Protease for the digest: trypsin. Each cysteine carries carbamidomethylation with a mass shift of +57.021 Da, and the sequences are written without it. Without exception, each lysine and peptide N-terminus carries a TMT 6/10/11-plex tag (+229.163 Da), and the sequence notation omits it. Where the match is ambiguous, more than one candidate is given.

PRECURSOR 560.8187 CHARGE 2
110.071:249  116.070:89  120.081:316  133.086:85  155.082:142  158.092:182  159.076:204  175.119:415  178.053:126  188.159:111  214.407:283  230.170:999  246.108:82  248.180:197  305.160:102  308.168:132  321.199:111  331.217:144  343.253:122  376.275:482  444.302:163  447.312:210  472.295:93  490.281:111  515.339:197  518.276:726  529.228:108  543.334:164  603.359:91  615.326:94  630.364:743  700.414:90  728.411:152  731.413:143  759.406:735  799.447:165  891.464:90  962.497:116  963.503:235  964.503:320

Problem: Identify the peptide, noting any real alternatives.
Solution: SSNPLAFR
Confidence: almost certain
Other candidates: none found

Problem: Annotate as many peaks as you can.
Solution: 230.170 = cleaved tag | 518.276 = b3 | 175.119 = y1 | 120.081 = F immonium | 158.092 = y1-NH3 | 799.447 = b6 | 728.411 = b5 | 490.281 = a3 | 305.160 = y2-NH3 | 615.326 = b4 | 603.359 = y5 | 700.414 = a5

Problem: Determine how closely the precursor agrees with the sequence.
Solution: A theoretical m/z of 560.8193 puts the error at -1.0 ppm.